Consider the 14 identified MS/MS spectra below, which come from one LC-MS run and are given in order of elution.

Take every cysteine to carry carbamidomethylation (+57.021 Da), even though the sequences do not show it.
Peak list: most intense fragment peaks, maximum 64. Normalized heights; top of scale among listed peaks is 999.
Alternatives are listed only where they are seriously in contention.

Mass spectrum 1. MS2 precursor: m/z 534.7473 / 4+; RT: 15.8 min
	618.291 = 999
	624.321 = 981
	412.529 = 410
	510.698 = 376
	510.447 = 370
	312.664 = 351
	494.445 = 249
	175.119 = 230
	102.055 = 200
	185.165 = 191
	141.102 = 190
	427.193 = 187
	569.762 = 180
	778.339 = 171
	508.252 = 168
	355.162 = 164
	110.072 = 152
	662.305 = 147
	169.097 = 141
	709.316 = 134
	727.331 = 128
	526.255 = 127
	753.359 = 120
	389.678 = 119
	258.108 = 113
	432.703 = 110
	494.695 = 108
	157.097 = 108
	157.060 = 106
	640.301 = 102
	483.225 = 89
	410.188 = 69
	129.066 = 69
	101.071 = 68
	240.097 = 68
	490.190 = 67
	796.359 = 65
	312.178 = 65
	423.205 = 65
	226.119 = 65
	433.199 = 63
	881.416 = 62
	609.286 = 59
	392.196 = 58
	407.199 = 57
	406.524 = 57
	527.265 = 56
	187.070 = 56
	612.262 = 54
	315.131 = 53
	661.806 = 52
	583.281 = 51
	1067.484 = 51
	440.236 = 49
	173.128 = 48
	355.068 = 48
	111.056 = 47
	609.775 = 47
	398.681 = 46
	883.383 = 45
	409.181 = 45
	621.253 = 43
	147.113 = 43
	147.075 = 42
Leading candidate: STHTVGGSSSPAGEQEPSQHR
Match confidence: very strong, 99%
Elemental formula: C85H134N30O35
Protein's organism: Macaca mulatta
Neutral mass: 2134.960 Da
Assignments:
101.07,imm(Q)
102.06,imm(E)
110.07,imm(H)
129.07,AG internal
141.10,PA-CO internal
157.10,VG internal
169.10,PA internal
175.12,y1
187.07,GE internal
226.12,PAG internal
240.10,EQ-H2O internal
258.11,EQ internal
312.18,y2
312.66,y5++
315.13,GEQ internal
355.16,b8-H2O++
398.68,b9-H2O++
409.18,b4-H2O
412.53,y11+++
423.21,y3-NH3
427.19,b4
432.70,y7-NH3++
440.24,y3
508.25,b5-H2O
526.26,b5
527.27,y4
569.76,y10++
583.28,b6
609.29,y11-H2O++
609.78,y11-NH3++
612.26,PAGEQE internal
618.29,y11++
624.32,y5
640.30,b7
661.81,y12++
709.32,b8-H2O
727.33,b8
753.36,y6
796.36,b9-H2O
881.42,y7
883.38,b10-H2O
1067.48,y9

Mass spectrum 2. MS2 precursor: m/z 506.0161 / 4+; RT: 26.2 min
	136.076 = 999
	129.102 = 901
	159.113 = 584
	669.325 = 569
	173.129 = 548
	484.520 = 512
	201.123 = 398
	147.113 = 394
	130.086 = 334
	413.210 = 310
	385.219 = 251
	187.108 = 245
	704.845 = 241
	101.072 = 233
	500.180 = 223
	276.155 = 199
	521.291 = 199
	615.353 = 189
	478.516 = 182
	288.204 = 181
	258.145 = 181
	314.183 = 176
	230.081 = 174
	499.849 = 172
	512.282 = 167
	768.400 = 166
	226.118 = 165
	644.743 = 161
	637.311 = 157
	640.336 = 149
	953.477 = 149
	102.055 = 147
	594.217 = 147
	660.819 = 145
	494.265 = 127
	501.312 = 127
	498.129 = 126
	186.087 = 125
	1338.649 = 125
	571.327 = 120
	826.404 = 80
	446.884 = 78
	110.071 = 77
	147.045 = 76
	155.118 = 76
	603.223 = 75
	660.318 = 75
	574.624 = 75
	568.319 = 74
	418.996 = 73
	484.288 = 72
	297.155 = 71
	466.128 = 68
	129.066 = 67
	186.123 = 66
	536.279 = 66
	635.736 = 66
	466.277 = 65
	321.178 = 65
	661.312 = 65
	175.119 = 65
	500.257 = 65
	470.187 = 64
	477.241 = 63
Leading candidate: LSVANKAPGTEGQQQVHEK
Match confidence: very strong, 99%
Elemental formula: C85H141N27O30
Neutral mass: 2020.035 Da
Assignments:
101.07,imm(Q)
102.06,imm(E)
110.07,imm(H)
129.10,y1-H2O
130.09,y1-NH3
147.11,y1
173.13,a2
201.12,b2
226.12,APG internal
258.15,y2-H2O
276.16,y2
314.18,ANK internal
385.22,ANKA internal
413.21,y3
477.24,y8++
512.28,y4
574.62,y16+++
640.34,y5
660.32,y12-H2O++
660.82,y12-NH3++
669.33,y12++
704.85,y13++
768.40,y6
953.48,y8

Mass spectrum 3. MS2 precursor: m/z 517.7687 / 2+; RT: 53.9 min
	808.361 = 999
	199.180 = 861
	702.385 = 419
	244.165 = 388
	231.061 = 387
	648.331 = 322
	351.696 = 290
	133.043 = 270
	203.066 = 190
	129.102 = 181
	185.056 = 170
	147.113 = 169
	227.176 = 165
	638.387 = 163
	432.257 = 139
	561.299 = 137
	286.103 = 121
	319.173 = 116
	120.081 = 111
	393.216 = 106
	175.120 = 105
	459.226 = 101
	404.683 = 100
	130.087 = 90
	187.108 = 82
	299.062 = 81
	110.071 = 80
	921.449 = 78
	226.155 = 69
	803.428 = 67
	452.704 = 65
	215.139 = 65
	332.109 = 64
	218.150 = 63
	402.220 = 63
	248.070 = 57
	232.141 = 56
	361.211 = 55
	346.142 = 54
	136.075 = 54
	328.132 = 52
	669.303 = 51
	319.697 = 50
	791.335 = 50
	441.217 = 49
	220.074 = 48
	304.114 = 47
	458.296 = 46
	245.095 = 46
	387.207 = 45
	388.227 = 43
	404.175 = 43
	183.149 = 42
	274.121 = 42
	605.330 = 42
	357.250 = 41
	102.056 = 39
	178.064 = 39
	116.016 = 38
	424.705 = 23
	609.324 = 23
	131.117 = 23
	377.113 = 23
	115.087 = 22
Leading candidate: LICSELSGR
Match confidence: very strong, 99%
Elemental formula: C42H75N13O15S
Protein's organism: Macaca mulatta
Neutral mass: 1033.523 Da
Assignments:
102.06,imm(E)
133.04,imm(C(cam))
175.12,y1
199.18,a2
227.18,b2
232.14,y2
319.17,y3
377.11,CSE internal
387.21,b3
404.68,y7++
432.26,y4
561.30,y5
648.33,y6
791.34,y7-NH3
808.36,y7
921.45,y8

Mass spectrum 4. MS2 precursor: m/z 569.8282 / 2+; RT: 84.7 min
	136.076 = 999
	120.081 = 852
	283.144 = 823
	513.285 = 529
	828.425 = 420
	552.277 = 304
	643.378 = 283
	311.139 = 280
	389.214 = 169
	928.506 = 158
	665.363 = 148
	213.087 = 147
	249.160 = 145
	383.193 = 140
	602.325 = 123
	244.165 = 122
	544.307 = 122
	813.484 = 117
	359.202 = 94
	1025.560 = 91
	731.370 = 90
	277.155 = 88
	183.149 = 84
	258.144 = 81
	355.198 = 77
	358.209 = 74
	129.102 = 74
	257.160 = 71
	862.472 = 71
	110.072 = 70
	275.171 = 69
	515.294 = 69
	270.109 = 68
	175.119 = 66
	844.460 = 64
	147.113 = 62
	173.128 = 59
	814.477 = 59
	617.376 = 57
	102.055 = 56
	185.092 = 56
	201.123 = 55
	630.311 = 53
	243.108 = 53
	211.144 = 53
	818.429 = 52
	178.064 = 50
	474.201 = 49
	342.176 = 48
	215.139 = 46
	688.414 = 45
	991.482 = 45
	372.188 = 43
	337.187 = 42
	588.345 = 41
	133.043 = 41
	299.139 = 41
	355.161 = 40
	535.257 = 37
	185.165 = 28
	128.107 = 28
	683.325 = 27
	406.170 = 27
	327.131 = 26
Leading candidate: IPDGIVSVNPK
Match confidence: very strong, 99%
Elemental formula: C51H87N13O16
Neutral mass: 1137.642 Da
Assignments:
129.10,y1-H2O
147.11,y1
183.15,a2
211.14,b2
244.17,y2
270.11,PDG internal
355.20,a4
358.21,y3
383.19,b4
513.29,y10++
544.31,y5
643.38,y6
813.48,y8
928.51,y9
1025.56,y10
Another precursor seems to contribute: FYYIYNQK, charge 2, m/z 569.78; its peaks: y2 275.17, b2 311.14, y3 389.21, b3 474.20, y4 552.28, y5 665.36, y6 828.43, y7 991.48

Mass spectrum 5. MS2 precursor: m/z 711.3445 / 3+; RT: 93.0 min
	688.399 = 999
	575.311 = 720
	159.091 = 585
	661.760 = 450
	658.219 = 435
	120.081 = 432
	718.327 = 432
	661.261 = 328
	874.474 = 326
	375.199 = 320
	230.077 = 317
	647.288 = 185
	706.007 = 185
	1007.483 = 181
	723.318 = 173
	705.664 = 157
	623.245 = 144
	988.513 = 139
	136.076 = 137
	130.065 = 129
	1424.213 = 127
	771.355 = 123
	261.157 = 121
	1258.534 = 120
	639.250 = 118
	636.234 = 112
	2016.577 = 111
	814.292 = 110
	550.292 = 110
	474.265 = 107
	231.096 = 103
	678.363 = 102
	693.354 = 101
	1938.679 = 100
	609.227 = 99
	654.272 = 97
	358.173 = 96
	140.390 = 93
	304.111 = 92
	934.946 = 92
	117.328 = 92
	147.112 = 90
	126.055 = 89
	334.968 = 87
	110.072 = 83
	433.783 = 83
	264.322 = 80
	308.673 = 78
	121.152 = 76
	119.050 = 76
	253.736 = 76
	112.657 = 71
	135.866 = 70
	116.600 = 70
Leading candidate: DNFNRAPSNQNWLTVNGGK
Match confidence: very strong, 99%
Elemental formula: C91H138N30O30
Neutral mass: 2131.012 Da
Assignments:
120.08,imm(F)
147.11,y1
159.09,imm(W)
230.08,b2
261.16,y3
358.17,y4-NH3
375.20,y4
474.27,y5
575.31,y6
647.29,b5
688.40,y7
705.66,precursor-NH3+++
718.33,b6
874.47,y8
988.51,y9
1258.53,b11

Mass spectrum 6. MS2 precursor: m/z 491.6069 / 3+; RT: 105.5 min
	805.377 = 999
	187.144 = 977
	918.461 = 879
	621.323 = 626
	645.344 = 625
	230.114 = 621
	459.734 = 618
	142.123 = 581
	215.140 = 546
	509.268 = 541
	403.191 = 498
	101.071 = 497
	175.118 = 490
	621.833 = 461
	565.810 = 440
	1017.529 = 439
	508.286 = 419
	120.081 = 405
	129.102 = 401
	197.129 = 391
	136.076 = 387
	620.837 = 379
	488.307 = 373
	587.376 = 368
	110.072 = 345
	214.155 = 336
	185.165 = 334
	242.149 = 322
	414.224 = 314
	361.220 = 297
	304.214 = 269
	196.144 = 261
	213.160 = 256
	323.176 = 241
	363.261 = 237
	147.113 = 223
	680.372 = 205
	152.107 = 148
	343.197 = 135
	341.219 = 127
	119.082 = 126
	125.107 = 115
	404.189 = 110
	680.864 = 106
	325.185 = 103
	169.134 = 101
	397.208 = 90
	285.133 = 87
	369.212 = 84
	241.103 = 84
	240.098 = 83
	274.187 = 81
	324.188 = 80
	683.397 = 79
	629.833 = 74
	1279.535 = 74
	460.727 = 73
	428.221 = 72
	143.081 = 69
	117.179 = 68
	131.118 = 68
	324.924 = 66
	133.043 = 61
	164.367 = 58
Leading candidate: LTQLVLCHFSVR
Match confidence: very strong, 99%
Elemental formula: C66H109N19O17S
Neutral mass: 1471.799 Da
Assignments:
101.07,imm(Q)
110.07,imm(H)
120.08,imm(F)
133.04,imm(C(cam))
175.12,y1
185.17,LV-CO internal
187.14,a2
197.13,b2-H2O
213.16,LV internal
214.16,QL-CO internal
215.14,b2
230.11,TQ internal
242.15,QL internal
274.19,y2
285.13,HF internal
323.18,y5++
325.19,b3-H2O
341.22,QLV internal
343.20,b3
361.22,y3
403.19,y6++
459.73,y7++
508.29,y4
509.27,y8++
565.81,y9++
620.84,y10-H2O++
621.32,y10-NH3++
629.83,y10++
645.34,y5
805.38,y6
918.46,y7
1017.53,y8

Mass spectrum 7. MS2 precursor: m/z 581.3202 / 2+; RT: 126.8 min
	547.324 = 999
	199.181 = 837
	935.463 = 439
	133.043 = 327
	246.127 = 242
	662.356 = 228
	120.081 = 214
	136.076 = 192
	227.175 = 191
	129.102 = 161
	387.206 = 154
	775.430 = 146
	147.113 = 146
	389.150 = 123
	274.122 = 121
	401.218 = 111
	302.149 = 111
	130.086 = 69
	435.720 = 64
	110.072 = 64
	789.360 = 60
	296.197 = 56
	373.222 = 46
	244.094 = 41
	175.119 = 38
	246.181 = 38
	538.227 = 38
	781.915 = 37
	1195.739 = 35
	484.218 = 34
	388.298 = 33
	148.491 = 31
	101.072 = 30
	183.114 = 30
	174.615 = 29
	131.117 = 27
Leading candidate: LLCIDPGFVK
Match confidence: very strong, 99%
Elemental formula: C54H88N12O14S
Protein's organism: Macaca mulatta
Neutral mass: 1160.626 Da
Assignments:
120.08,imm(F)
129.10,y1-H2O
130.09,y1-NH3
133.04,imm(C(cam))
147.11,y1
199.18,a2
227.18,b2
246.13,LC-CO internal
246.18,y2
274.12,LC internal
302.15,PGF internal
387.21,b3
389.15,CID internal
401.22,PGFV internal
547.32,y5
662.36,y6
775.43,y7
935.46,y8

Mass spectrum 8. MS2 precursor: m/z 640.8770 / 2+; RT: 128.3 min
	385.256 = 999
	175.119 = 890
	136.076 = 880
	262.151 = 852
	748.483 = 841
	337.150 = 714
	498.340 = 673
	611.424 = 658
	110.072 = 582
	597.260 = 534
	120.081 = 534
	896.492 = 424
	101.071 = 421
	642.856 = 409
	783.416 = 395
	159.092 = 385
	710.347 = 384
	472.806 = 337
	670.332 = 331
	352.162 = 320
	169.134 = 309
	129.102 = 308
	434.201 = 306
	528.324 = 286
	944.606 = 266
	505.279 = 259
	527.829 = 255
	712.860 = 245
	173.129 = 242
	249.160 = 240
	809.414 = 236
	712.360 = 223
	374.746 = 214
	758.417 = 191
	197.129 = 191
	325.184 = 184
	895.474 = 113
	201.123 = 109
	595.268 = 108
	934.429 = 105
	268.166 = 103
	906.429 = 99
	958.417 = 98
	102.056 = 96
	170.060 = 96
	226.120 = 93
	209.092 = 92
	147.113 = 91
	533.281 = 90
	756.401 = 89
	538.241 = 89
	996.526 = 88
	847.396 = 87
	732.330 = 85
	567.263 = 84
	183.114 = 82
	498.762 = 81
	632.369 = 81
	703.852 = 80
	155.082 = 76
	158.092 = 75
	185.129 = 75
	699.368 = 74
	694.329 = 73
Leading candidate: (pyro)-QPQPVHLLPLR
Match confidence: very strong, 99%
Elemental formula: C60H97N17O14
Neutral mass: 1279.739 Da
Assignments:
101.07,imm(Q)
110.07,imm(H)
158.09,y1-NH3
169.13,PV-CO internal
175.12,y1
197.13,PV internal
209.09,b2
226.12,PQ internal
325.18,QPV internal
337.15,b3
374.75,y6++
385.26,y3
434.20,b4
472.81,y8++
498.34,y4
528.32,y9-NH3++
611.42,y5
632.37,precursor-NH3++
670.33,b6
748.48,y6
783.42,b7
896.49,b8
944.61,y8

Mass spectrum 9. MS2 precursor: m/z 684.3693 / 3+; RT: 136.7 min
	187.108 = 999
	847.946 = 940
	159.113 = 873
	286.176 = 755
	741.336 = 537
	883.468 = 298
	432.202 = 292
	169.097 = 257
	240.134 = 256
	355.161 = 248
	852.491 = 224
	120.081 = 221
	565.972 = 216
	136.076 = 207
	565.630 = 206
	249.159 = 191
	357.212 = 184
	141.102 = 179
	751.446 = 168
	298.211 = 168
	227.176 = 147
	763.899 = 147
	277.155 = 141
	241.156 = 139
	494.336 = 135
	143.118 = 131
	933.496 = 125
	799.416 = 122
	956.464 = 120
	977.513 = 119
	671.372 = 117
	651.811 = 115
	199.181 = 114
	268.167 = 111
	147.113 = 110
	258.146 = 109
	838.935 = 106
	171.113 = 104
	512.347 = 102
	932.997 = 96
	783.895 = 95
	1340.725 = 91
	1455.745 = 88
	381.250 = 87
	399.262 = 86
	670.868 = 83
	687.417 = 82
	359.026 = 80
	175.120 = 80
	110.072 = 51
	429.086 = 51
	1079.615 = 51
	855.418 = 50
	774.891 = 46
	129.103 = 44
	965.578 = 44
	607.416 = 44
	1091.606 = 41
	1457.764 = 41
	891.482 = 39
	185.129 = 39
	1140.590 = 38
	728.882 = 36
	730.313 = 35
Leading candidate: SVVAPAADGGFNLTSTFLRK
Match confidence: very strong, 99%
Elemental formula: C92H147N25O28
Neutral mass: 2050.086 Da
Assignments:
120.08,imm(F)
129.10,y1-H2O
143.12,VA-CO internal
147.11,y1
159.11,a2
169.10,b2-H2O
171.11,VA internal
187.11,b2
240.13,APA internal
268.17,b3-H2O
286.18,b3
355.16,PAAD internal
357.21,b4
670.87,y12++
671.37,y12++ iso1
751.45,y6
763.90,y14++
799.42,y15++
838.94,y16-H2O++
847.95,y16++
852.49,y7
883.47,y17++
933.00,y18++
933.50,y18++ iso1
965.58,y8
1079.62,y9
1340.73,y12
1455.75,y13
Another precursor seems to contribute: LLALTLPPDPCR, charge 2, m/z 683.38; its peaks: y1 175.12, b2 227.18, b3 298.21, y3 432.20, b5 512.35, y6 741.34

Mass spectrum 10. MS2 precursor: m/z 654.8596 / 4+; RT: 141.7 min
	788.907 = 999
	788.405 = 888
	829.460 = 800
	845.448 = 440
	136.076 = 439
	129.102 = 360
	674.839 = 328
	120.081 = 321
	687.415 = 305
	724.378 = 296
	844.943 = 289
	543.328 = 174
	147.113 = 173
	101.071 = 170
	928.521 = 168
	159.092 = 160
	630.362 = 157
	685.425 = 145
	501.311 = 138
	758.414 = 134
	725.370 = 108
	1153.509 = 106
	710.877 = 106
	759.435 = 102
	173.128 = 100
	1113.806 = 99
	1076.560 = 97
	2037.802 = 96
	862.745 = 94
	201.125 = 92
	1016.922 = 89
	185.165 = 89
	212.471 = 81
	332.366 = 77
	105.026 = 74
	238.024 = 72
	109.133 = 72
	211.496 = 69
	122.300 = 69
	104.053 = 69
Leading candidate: SCGLHQLLRGPEVQLVAQSPWLK
Match confidence: strong, 90%
Elemental formula: C117H190N34O32S
Neutral mass: 2615.409 Da
Assignments:
101.07,imm(Q)
129.10,y1-H2O
147.11,y1
159.09,imm(W)
543.33,y4
630.36,y5
674.84,b12++
724.38,b13++
758.41,y6
788.41,b14++
788.91,b14++ iso1
829.46,y7
844.94,b15++
845.45,b15++ iso1
928.52,y8

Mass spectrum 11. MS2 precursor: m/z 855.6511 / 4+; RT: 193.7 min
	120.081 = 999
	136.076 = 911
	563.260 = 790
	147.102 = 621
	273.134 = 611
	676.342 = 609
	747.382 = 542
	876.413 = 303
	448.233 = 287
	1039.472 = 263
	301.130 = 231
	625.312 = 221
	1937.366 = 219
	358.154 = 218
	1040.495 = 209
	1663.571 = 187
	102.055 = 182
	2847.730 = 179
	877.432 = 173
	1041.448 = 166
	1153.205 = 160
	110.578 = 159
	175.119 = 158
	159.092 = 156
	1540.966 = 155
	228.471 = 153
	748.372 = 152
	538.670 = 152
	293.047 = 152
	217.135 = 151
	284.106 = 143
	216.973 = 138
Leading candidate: NWGVSVYADKPETTEEQLGEFYEALDCLR
Match confidence: strong, 90%
Elemental formula: C151H223N37O52S
Neutral mass: 3418.575 Da
Assignments:
102.06,imm(E)
120.08,imm(F)
136.08,imm(Y)
159.09,imm(W)
175.12,y1
273.13,a2
284.11,b2-NH3
301.13,b2
358.15,b3
448.23,y3
563.26,y4
625.31,b6-H2O
676.34,y5
747.38,y6
876.41,y7
877.43,b8
1039.47,y8
1040.50,y27+++

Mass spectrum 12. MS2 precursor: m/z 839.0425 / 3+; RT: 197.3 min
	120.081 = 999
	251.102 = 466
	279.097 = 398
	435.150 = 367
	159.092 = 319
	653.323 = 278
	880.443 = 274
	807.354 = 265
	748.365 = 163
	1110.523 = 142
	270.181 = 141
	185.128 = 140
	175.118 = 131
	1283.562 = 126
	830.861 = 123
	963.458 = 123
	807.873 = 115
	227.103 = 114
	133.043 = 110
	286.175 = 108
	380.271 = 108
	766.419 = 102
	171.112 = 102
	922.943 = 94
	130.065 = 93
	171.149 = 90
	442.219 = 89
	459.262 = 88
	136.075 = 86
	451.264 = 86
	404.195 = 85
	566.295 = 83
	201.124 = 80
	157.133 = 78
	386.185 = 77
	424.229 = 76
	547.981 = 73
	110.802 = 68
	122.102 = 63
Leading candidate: DGFDISSNPWICDQNLSDLYR
Match confidence: strong, 90%
Elemental formula: C109H159N29O38S
Protein's organism: Macaca mulatta
Neutral mass: 2514.106 Da
Assignments:
120.08,imm(F)
133.04,imm(C(cam))
136.08,imm(Y)
159.09,imm(W)
175.12,y1
201.12,IS internal
435.15,b4
451.26,y3
566.30,y4
653.32,y5
880.44,y7
1283.56,y10

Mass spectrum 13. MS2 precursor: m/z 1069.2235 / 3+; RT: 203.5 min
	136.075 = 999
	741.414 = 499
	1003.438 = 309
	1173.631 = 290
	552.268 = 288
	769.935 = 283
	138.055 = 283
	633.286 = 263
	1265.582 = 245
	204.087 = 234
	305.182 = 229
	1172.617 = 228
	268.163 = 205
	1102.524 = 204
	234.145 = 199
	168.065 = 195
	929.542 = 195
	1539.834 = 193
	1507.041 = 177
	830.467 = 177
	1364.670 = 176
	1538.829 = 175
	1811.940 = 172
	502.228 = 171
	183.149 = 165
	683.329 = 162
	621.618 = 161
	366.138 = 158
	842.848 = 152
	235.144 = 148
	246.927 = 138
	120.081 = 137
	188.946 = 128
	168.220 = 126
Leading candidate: NPREDYLDVYVFGVGPLVDQVNINALASK
Match confidence: strong, 90%
Elemental formula: C145H225N37O45
Neutral mass: 3204.649 Da
Assignments:
120.08,imm(F)
136.08,imm(Y)
234.15,y2
268.16,GPL internal
305.18,y3
502.23,b8++
633.29,b10++
741.41,y14++
769.94,y15++
830.47,y8
929.54,y9
1003.44,b8
1102.52,b9
1172.62,y11
1173.63,y11 iso1
1265.58,b10
1364.67,b11
1538.83,y15
1539.83,y15 iso1

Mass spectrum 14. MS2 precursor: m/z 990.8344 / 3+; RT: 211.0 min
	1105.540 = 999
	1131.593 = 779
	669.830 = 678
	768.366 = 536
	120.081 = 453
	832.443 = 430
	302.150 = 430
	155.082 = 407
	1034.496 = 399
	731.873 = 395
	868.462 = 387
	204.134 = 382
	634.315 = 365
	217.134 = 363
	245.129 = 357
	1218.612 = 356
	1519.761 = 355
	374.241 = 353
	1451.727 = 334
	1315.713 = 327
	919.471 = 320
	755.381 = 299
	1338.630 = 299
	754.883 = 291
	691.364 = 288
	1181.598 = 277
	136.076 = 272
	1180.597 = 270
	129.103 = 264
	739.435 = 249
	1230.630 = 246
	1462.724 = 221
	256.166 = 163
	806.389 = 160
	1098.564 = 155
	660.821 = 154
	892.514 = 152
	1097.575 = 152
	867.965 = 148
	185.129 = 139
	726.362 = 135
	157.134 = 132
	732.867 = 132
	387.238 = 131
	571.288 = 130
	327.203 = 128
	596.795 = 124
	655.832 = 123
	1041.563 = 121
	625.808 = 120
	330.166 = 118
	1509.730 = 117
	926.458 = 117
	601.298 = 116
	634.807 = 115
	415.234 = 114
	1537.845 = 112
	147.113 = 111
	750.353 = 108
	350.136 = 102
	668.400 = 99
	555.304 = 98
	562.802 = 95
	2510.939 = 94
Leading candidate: ESHPGLFPPTFGAIGPFLADLDTTDGLGK
Match confidence: very strong, 98%
Elemental formula: C137H204N32O42
Neutral mass: 2969.481 Da
Assignments:
120.08,imm(F)
129.10,y1-H2O
147.11,y1
155.08,PG internal
157.13,AI-CO internal
185.13,AI internal
204.13,y2
217.13,FP-CO internal
245.13,FP internal
302.15,b6-H2O++
330.17,LDT internal
374.24,y4
415.23,PGLF internal
571.29,PPTFGA internal
596.80,b11-H2O++
601.30,y12-NH3++
634.32,b12++
660.82,b13-H2O++
669.83,b13++
691.36,y7
726.36,b14++
731.87,y14++
750.35,b7-H2O
754.88,b15++
755.38,b15++ iso1
768.37,b7
806.39,y8
919.47,y9
1034.50,y10
1105.54,y11
1218.61,y12
1338.63,b13
1451.73,b14
1462.72,y14
1519.76,y15

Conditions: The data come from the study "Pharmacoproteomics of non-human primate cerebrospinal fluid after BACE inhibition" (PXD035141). Species of origin: Macaca mulatta. Recorded for this sample: material: cerebrospinal fluid. Protease used: trypsin. Instrument and fragmentation method: Q Exactive, HCD.